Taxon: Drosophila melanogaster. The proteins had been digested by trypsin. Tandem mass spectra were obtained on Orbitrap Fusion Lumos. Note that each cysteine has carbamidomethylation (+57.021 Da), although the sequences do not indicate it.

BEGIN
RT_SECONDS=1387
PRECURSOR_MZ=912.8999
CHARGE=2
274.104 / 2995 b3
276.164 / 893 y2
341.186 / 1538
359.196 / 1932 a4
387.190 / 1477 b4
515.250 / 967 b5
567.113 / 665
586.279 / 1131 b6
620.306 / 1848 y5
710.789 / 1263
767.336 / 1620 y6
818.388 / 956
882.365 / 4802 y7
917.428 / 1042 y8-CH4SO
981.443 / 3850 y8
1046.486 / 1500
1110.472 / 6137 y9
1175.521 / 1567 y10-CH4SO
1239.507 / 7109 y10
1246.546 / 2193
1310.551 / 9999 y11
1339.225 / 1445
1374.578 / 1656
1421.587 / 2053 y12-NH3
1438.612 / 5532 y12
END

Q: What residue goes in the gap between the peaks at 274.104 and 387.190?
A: With a residue mass of 113.084, leucine or isoleucine (L/I) matches the gap of 113.086.

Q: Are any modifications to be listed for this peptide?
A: Yes, the following: oxidation on M11.

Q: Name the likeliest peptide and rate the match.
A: TDGIQAEEVDM[Oxidation]SQETR [99%]

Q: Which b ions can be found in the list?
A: b3, b4, b5 and b6.

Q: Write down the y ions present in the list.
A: y2, y5, y6, y7, y8, y9, y10, y11 and y12.

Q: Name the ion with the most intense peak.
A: That's y11 at m/z 1310.551, in other words the last 11 residues (AEEVDMSQETR), charge 1+.